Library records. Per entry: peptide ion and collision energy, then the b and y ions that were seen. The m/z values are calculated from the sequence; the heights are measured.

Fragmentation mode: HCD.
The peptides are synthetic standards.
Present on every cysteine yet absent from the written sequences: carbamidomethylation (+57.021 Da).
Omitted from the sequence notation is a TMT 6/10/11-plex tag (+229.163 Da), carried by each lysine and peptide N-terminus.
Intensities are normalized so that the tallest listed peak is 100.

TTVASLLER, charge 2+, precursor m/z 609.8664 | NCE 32
175.119 [100] [y1]
331.218 [25] [b1]
531.334 [12] [b3]
602.371 [25] [b4]
688.399 [12] [y6]
689.403 [38] [b5]
802.487 [50] [b6]
888.515 [38] [y8]
915.571 [25] [b7]
1044.614 [50] [b8]

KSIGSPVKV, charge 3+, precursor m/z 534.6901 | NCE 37
294.218 [24] [b1(2+)]
336.236 [25] [y4(2+)]
337.734 [56] [b2(2+)]
394.276 [70] [b3(2+)]
422.786 [63] [b4(2+)]
466.302 [100] [b5(2+)]
475.344 [68] [y2]
514.829 [7] [b6(2+)]
564.363 [51] [b7(2+)]
574.413 [19] [y3]
587.428 [12] [b1]
671.465 [91] [y4]
674.460 [23] [b2]
758.497 [18] [y5]
787.544 [7] [b3]
815.519 [66] [y6]
844.566 [13] [b4]
928.603 [8] [y7]
931.598 [23] [b5]
1015.635 [22] [y8]
1127.719 [11] [b7]

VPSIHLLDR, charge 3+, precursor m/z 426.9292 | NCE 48
175.119 [51] [y1]
290.146 [6] [y2]
327.190 [3] [y5(2+)]
329.239 [100] [b1]
403.230 [14] [y3]
426.291 [10] [b2]
495.321 [9] [b7(2+)]
513.323 [31] [b3]
516.314 [19] [y4]
626.407 [4] [b4]
653.373 [4] [y5]

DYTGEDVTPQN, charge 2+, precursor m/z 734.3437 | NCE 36
133.061 [8] [y1]
261.119 [17] [y2]
345.197 [22] [b1]
358.172 [91] [y3]
459.220 [6] [y4]
508.260 [15] [b2]
609.308 [15] [b3]
666.330 [8] [b4]
795.372 [13] [b5]
910.399 [100] [b6]
1009.468 [31] [b7]
1110.515 [20] [b8]

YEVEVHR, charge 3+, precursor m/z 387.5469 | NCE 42
156.593 [12] [y2(2+)]
175.119 [64] [y1]
206.127 [2] [y3(2+)]
312.178 [33] [y2]
393.234 [79] [b1]
411.246 [25] [y3]
522.276 [100] [b2]
540.289 [15] [y4]
621.345 [9] [b3]
639.357 [2] [y5]
750.387 [3] [b4]

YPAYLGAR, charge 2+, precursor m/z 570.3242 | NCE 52
175.119 [94] [y1]
246.156 [9] [y2]
303.178 [16] [y3]
393.234 [100] [b1]
416.262 [14] [y4]
490.286 [23] [b2]
579.325 [8] [y5]
650.362 [7] [y6]
724.387 [17] [b4]
747.415 [22] [y7]

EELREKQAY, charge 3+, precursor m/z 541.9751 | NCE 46
182.081 [27] [y1]
253.118 [4] [y2]
359.213 [58] [b1]
379.224 [9] [b4(2+)]
381.177 [1] [y3]
443.745 [4] [b5(2+)]
488.255 [100] [b2]
568.835 [11] [y7(2+)]
601.339 [26] [b3]
622.374 [4] [b6(2+)]
633.356 [4] [y8(2+)]
686.403 [2] [b7(2+)]
738.435 [6] [y4]
757.441 [1] [b4]
867.477 [5] [y5]
886.483 [15] [b5]